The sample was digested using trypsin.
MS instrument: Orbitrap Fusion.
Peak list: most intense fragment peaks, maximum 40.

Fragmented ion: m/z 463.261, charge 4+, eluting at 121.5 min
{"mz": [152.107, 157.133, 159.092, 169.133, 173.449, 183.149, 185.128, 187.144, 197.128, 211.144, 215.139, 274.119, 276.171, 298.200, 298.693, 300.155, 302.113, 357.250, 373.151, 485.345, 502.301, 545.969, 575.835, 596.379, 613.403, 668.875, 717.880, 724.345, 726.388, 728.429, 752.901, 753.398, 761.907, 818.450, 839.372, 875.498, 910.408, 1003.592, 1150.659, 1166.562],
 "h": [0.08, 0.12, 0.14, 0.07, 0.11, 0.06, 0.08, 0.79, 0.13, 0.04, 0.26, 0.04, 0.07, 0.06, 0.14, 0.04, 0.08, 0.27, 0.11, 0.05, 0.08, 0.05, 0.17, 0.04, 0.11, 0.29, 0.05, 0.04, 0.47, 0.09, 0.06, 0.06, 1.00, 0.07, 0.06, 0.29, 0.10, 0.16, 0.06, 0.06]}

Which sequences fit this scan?
* LTLADWFKFDQKPIK, 0.99

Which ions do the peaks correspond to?
761.907 = y12++, 187.144 = a2, 726.388 = y11++, 668.875 = y10++, 875.498 = y7, 357.250 = y3, 215.139 = b2, 575.835 = y9++, 1003.592 = y8, 159.092 = imm(W), 298.693 = y5-NH3++, 197.128 = b2-H2O, 157.133 = int. LA-CO, 373.151 = int. ADW, 613.403 = y5, 728.429 = y6, 502.301 = y8++, 302.113 = int. DW, 185.128 = int. LA, 276.171 = int. FK, 818.450 = y13++, 183.149 = int. PI-CO, 753.398 = y12-NH3++, 1150.659 = y9, 752.901 = y12-H2O++, 545.969 = y13+++, 717.880 = y11-NH3++, 485.345 = y4, 274.119 = int. DW-CO, 211.144 = int. PI, 300.155 = int. LAD, 596.379 = y5-NH3